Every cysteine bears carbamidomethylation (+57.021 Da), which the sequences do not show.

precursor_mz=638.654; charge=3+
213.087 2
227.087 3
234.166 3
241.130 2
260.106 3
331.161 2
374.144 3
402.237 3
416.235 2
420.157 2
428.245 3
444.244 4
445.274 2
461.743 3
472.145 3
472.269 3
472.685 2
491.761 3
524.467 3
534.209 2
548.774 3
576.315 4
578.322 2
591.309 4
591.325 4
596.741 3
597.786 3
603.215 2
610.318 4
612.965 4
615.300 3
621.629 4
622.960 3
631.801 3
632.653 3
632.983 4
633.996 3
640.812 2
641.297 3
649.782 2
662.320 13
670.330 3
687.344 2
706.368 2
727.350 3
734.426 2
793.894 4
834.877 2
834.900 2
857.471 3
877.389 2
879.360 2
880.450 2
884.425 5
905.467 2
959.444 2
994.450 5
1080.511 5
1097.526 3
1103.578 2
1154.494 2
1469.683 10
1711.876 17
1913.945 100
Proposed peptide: SDKIFKDFDNQMQAVK
Certainty: 99%
PTMs: none; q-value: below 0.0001
What each peak is: 445.27 -> y_4; 576.32 -> y_5; 1080.51 -> y_9; 662.32 -> y_11(2+); 1711.88 -> y_14; 331.16 -> b_3; 444.24 -> b_4; 591.31 -> b_5; 548.77 -> b_9(2+); 1469.68 -> b_12; 834.88 -> b_14(2+); 884.43 -> b_15(2+); 428.25 -> y_4-NH3; 687.34 -> y_6-NH3; 727.35 -> y_12-NH3(2+); 632.65 -> precursor-H2O(3+); 632.98 -> precursor-NH3(3+); 1913.95 -> precursor

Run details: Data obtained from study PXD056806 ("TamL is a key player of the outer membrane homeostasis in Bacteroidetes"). In terms of species, the sample is from Flavobacterium johnsoniae. Sample details: medium: CYE medium. Cleaved with trypsin. Acquisition instrument: timsTOF Pro.